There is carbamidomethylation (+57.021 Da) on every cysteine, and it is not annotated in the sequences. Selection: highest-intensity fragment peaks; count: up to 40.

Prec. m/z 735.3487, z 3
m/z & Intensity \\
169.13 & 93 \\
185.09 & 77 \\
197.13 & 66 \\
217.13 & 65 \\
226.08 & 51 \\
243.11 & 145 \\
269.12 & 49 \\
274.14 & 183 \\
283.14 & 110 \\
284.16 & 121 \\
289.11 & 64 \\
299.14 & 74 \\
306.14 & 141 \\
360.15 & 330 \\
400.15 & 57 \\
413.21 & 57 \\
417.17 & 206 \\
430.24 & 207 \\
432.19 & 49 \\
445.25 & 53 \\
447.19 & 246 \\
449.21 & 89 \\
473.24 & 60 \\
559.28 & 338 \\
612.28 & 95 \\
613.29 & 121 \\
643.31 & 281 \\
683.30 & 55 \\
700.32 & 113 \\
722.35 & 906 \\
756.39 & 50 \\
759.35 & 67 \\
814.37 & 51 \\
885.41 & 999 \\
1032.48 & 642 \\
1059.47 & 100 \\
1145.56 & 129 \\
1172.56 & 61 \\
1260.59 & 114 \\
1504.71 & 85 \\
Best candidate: SSNQPVSPFDIFYYERPSA
Conf.: very high
Modified residues: none
Molecular formula: C101H142N24O32
Precursor mass error: +0.9 ppm
Explained intensity: 89%
Bonds covered: 12 of 18
Source protein: CUB domain-containing protein (JEQ12_011725, A0A836CSK9)
Location: 116-134
Peptide ends: one end was not made by the enzyme
What each peak is: 169.13 internal PV-CO; 185.09 internal SP; 197.13 internal PV; 243.11 internal NQ; 274.14 y3+; 284.16 internal PVS; 289.11 b3+; 360.15 internal PFD; 400.15 b4-NH3+; 413.21 y4-NH3+; 417.17 b4+; 430.24 y4+; 447.19 internal SPFD; 449.21 internal YER; 473.24 internal PFDI; 559.28 y5+; 612.28 internal YYER; 613.29 b6+; 643.31 internal PVSPFD; 683.30 b7-NH3+; 700.32 b7+; 722.35 y6+; 885.41 y7+; 1032.48 y8+; 1059.47 b10+; 1145.56 y9+; 1172.56 b11+; 1260.59 y10+; 1504.71 y12+

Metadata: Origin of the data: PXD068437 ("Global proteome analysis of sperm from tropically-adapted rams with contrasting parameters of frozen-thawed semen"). The sample originates from Ovis aries. The sample: strain: hair sheep. The proteins underwent trypsin digestion. Run on Q Exactive Plus.